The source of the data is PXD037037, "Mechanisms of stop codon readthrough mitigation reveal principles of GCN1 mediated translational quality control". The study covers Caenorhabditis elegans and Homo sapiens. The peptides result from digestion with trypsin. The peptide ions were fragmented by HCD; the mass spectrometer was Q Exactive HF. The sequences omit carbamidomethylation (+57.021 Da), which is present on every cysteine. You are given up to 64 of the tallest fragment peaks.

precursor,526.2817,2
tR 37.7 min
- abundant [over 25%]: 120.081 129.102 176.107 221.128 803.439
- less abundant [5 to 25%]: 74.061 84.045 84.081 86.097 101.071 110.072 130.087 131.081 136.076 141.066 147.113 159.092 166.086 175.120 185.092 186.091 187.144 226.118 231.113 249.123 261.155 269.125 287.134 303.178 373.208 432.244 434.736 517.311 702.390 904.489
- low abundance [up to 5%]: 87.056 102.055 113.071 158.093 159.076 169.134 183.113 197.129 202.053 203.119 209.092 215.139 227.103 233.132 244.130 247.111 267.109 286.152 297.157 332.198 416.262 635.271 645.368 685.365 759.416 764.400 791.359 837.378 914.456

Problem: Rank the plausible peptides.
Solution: FTTGQTIQR, high

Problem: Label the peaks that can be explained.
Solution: 120.08 imm F | 221.13 a2 | 803.44 y7 | 187.14 internal TI-CO | 231.11 b2-H2O | 702.39 y6 | 86.10 imm L/I | 175.12 y1 | 101.07 imm Q | 517.31 y4 | 249.12 b2 | 74.06 imm T | 141.07 internal TG-H2O | 904.49 y8 | 269.13 internal TGQ-H2O | 84.05 imm Q-NH3 | 131.08 internal TG-CO | 303.18 y2 | 287.13 internal TGQ | 416.26 y3 | 159.08 internal TG | 286.15 y2-NH3 | 645.37 y5 | 158.09 y1-NH3 | 215.14 internal TI | 197.13 internal TI-H2O | 685.37 y6-NH3